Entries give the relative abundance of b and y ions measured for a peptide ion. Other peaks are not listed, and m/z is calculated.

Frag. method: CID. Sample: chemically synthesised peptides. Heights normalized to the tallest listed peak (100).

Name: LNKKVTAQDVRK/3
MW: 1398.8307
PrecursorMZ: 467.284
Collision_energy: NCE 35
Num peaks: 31
147.113 3 y1
201.645 5 y3++
228.134 6 b2
242.666 2 b4++
259.158 5 y4++
303.214 2 y2
323.188 3 y5++
342.724 2 b6++
356.229 4 b3
358.706 5 y6++
378.242 2 b7++
402.282 28 y3
409.230 9 y7++
442.272 9 b8++
458.764 11 y8++
484.324 3 b4
499.785 23 b9++
517.309 13 y4
522.812 32 y9++
549.319 2 b10++
583.393 3 b5
586.859 100 y10++
627.370 33 b11++
643.881 18 y11++
645.368 10 y5
684.440 2 b6
716.405 3 y6
755.477 2 b7
817.453 3 y7
916.521 3 y8
998.563 1 b9

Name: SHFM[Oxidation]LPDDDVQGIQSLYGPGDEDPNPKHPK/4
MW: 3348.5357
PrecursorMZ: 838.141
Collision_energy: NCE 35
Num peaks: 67
381.224 7 y3
409.238 4 y7++
411.867 1 y11+++
422.687 1 b7++
444.218 2 y12+++
466.751 2 y8++
480.200 9 b8++
519.202 3 b4
531.272 3 y9++
537.714 2 b9++
555.274 2 y15+++
584.285 2 y16+++
587.248 11 b10++
588.786 3 y10++
606.372 4 y5
617.297 2 y11++
626.971 5 y17+++
632.286 12 b5
651.277 6 b11++
664.666 4 y18+++
665.823 39 y12++
679.788 17 b12++
683.673 4 y19+++
694.334 70 y13++
720.415 12 y6
726.359 17 y20+++
729.339 4 b6
736.330 27 b13++
759.382 7 y21+++
775.865 100 y14++
797.724 7 y22+++
800.359 18 b14++
817.468 18 y7
844.366 3 b7
874.409 4 y24+++
875.923 42 y16++
900.417 19 b16++
906.760 11 y25+++
932.495 12 y8
939.953 52 y17++
944.454 4 y26+++
959.393 9 b8
981.949 28 b17++
990.447 4 b27+++
993.466 3 y27+++
996.495 12 y18++
1010.459 12 b18++
1025.005 45 y19++
1036.133 5 b28+++
1042.489 9 y28+++
1058.986 3 b19++
1061.537 6 y9
1068.484 4 b29+++
1074.420 16 b9
1087.497 1 b20++
1088.175 2 y29+++
1089.035 23 y20++
1145.010 4 b21++
1173.488 9 b10
1176.564 2 y10
1196.082 1 y22++
1209.531 2 b22++
1267.045 1 b23++
1301.547 5 b11
1358.568 3 b12
1359.636 3 y25++
1471.652 3 b13

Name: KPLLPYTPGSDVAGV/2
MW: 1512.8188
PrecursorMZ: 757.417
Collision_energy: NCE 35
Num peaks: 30
226.155 2 b2
246.145 5 y3
339.239 9 b3
345.213 3 y4
407.247 2 b7++
452.323 75 b4
455.773 7 b8++
484.284 2 b9++
527.800 10 b10++
547.272 3 y6
549.376 2 b5
585.314 19 b11++
604.294 6 y7
634.848 35 b12++
670.366 65 b13++
698.877 25 b14++
701.346 100 y8
712.439 55 b6
802.394 18 y9
813.487 73 b7
910.540 6 b8
965.457 5 y10
967.561 4 b9
1054.593 6 b10
1062.510 75 y11
1169.620 8 b11
1175.594 3 y12
1268.688 38 b12
1288.678 2 y13
1339.726 6 b13

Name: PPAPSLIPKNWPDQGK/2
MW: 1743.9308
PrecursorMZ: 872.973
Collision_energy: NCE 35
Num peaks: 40
266.150 8 b3
332.193 15 y3
363.203 2 b4
447.220 3 y4
450.235 5 b5
451.279 2 b9++
508.300 3 b10++
535.275 7 y9++
544.273 38 y5
563.319 16 b6
591.817 2 y10++
601.340 5 b11++
648.359 22 y11++
649.866 12 b12++
676.403 70 b7
691.875 3 y12++
707.380 14 b13++
730.352 25 y6
740.401 20 y13++
771.409 12 b14++
773.456 13 b8
775.920 23 y14++
799.920 19 b15++
824.446 36 y15++
844.395 20 y7
901.551 11 b9
972.490 19 y8
1015.594 12 b10
1069.542 100 y9
1182.627 8 y10
1201.673 41 b11
1295.711 3 y11
1298.726 3 b12
1382.743 2 y12
1413.753 36 b13
1479.795 20 y13
1541.811 2 b14
1550.833 5 y14
1598.833 7 b15
1647.885 2 y15

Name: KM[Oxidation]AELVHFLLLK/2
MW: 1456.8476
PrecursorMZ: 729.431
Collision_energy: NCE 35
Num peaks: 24
260.197 6 y2
373.281 9 y3
413.218 6 b7++
476.217 3 b4
486.365 9 y4
543.294 21 b9++
589.301 6 b5
591.866 29 y10++
599.836 50 b10++
633.433 41 y5
656.378 47 b11++
665.384 100 y11++
688.370 26 b6
770.492 21 y6
825.429 6 b7
869.561 18 y7
972.497 6 b8
982.645 15 y8
1085.581 6 b9
1111.687 9 y9
1182.724 29 y10
1198.665 15 b10
1311.749 12 b11
1329.760 9 y11

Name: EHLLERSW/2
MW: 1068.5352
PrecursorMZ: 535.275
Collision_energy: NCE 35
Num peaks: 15
205.097 11 y1
267.109 37 b2
292.129 8 y2
380.193 42 b3
402.224 1 y6++
433.230 12 b7++
448.230 40 y3
470.754 27 y7++
493.277 8 b4
577.273 74 y4
622.320 4 b5
690.357 96 y5
778.421 5 b6
803.441 100 y6
865.453 5 b7

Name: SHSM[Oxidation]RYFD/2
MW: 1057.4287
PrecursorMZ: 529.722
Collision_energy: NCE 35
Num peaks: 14
225.098 52 b2
281.113 5 y2
312.130 6 b3
389.669 15 b6++
417.676 4 y6++
444.177 3 y3
459.166 1 b4
463.203 78 b7++
486.206 24 y7++
600.278 4 y4
615.267 4 b5
747.313 20 y5
778.330 9 b6
834.345 100 y6

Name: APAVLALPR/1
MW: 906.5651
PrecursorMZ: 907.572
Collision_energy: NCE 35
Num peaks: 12
272.172 14 y2
339.203 16 b4
385.256 14 y3
452.287 88 b5
456.293 25 y4
523.324 100 b6
569.377 13 y5
636.408 61 b7
668.445 17 y6
733.461 3 b8
739.482 26 y7
836.535 7 y8